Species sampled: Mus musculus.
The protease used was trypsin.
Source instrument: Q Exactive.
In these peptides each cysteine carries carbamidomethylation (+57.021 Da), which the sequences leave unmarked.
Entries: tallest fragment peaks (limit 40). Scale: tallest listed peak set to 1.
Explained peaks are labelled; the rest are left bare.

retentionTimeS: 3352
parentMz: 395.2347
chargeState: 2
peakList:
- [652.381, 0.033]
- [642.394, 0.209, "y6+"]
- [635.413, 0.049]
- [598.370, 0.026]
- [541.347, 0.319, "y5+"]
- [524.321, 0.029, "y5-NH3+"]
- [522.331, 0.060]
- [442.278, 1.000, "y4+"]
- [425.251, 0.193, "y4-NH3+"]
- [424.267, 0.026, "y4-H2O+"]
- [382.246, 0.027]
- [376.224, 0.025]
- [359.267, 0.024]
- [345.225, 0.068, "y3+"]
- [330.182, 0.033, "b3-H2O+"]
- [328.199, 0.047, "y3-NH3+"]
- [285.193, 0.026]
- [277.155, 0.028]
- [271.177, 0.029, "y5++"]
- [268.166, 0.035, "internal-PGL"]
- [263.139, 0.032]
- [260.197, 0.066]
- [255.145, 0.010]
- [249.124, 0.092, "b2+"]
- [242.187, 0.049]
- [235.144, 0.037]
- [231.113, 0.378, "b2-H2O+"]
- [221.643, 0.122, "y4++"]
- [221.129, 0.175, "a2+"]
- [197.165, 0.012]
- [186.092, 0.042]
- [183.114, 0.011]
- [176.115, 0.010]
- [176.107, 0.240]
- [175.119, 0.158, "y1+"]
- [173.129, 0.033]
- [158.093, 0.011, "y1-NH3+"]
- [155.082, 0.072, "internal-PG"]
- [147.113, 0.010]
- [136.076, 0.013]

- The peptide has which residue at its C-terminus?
  R = arginine.

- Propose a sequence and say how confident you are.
  1. FTVPGLR	0.99

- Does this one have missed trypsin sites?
  Zero missed sites.

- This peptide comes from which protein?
  Myomesin-3 (Myom3, A2ABU4), residues 660 to 666.